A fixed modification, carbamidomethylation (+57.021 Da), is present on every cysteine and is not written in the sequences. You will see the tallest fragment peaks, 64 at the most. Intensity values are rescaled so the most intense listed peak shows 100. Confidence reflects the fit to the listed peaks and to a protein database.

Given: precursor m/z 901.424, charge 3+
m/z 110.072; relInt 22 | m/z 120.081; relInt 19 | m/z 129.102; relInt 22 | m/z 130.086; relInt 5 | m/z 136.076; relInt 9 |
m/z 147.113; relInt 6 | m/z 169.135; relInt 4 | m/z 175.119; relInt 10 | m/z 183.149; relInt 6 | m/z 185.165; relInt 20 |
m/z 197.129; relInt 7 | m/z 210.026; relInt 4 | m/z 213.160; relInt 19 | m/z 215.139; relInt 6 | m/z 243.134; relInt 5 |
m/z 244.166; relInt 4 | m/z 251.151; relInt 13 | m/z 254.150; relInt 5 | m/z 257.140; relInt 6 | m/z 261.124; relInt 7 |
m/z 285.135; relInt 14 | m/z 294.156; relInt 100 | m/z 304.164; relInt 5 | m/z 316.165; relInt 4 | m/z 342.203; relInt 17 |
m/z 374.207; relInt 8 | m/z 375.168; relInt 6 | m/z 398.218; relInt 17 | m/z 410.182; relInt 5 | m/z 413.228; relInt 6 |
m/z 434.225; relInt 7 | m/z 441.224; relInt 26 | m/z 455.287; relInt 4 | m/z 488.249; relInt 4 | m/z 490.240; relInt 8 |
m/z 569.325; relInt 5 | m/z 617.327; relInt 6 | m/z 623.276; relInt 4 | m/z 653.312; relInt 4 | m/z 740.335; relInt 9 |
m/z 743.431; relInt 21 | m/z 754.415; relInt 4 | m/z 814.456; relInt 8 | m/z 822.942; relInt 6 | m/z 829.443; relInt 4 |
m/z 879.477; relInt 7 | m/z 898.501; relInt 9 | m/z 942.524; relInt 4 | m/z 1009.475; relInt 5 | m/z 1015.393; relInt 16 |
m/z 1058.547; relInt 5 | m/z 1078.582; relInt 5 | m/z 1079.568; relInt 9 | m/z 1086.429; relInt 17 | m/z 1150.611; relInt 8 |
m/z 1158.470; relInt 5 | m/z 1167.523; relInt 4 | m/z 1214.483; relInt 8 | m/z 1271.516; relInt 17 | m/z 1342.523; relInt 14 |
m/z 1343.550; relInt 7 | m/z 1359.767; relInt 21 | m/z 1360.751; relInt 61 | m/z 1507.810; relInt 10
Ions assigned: imm. Y 136.076, y1 175.119, a2 185.165, b2 213.160, y2 304.164, b3 342.203, int(PYL) 374.207, int(NPY) 375.168, b4 455.287, int(INPY) 488.249, y3 490.240, b5 569.325, y4 653.312, y5 740.335, b7 829.443, b8 942.524, y7 1015.393, y8 1086.429, y10 1214.483, y11 1271.516, y12 1342.523
ID: VIEINPYLLGTM(+15.99)AGGAADCSYWER
P(correct): 99%
Close rivals: nothing close
Chemical formula: C119H180N30O38S2
Monoisotopic mass: 2701.2516 Da
Share of listed intensity explained: 28%
Cleavages seen: 16 of 23
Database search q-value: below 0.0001
Order taken from the database: V1-I2, P6-Y7, L9-M12, G15-A16, D18-C19

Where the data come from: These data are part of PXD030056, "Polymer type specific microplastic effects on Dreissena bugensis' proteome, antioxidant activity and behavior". The biological material was derived from Dreissena rostriformis bugensis. Recorded for this sample: material: digestive gland. Digestion was done with trypsin. Instrument of acquisition: Q Exactive HF-X.